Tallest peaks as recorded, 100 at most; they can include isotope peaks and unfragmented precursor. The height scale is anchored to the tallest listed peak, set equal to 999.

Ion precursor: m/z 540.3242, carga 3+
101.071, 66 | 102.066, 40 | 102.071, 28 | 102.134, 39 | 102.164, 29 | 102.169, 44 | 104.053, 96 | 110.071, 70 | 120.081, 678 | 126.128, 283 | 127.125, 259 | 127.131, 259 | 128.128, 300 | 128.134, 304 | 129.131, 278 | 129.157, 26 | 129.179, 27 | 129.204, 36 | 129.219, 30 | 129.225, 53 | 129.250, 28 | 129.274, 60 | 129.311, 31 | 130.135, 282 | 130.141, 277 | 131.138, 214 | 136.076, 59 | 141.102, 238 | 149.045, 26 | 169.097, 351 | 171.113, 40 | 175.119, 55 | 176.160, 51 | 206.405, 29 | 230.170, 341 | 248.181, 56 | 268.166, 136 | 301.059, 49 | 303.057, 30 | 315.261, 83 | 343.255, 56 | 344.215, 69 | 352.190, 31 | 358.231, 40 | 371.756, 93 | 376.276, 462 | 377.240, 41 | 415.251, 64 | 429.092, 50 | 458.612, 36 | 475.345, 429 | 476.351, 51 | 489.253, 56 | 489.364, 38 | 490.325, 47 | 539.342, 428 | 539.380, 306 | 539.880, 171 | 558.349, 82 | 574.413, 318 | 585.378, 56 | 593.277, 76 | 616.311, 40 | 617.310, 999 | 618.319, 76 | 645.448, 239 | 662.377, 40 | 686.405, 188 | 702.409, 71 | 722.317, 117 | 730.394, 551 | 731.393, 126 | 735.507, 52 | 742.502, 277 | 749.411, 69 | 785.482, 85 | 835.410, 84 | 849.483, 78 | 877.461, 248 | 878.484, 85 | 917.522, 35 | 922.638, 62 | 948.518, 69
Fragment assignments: 617.310 -> b(4) | 120.081 -> imm(F) | 730.394 -> b(5) | 376.276 -> y(1) | 475.345 -> y(2) | 169.097 -> int. PA | 230.170 -> whole tag | 574.413 -> y(3) | 128.134 -> tag reporter | 128.128 -> tag reporter | 126.128 -> tag reporter | 130.135 -> tag reporter | 129.131 -> tag reporter | 130.141 -> tag reporter | 742.502 -> y(5) | 127.125 -> tag reporter | 127.131 -> tag reporter | 877.461 -> b(6) | 645.448 -> y(4) | 141.102 -> int. PA-CO | 131.138 -> tag reporter | 268.166 -> int. PAV | 731.393 -> b(5) isotope | 371.756 -> y(5)++ | 344.215 -> b(1) | 415.251 -> b(2) | 476.351 -> y(2) isotope | 171.113 -> int. AV
Call: [+229.1629]-NASDLFPAVVK[+229.1629] [secure, 99%]
PTMs: a TMT 6/10/11-plex tag on the N-terminus and a TMT 6/10/11-plex tag on K11 | Chemical formula: C69[13C]8H125N15[15N]2O20 | Calculated mass: 1617.9496 Da | Mass error: +0.7 ppm | Share of listed intensity explained: 68% | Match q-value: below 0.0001 | Precursor neutral mass: 1617.951 Da | Order not shown by the fragments: S3-D4

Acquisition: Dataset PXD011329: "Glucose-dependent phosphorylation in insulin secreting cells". Sample from Rattus norvegicus. Sample conditions: strain: INS-1E; material: cell lysate; medium: Krebs-Ringer bicarbonate HEPES buffer; multiplexed conditions: high glucose 16.7 mM and low glucose 2.5 mM at 5, 30 and 60 min. The digest was prepared with trypsin. Source instrument: LTQ Orbitrap Elite.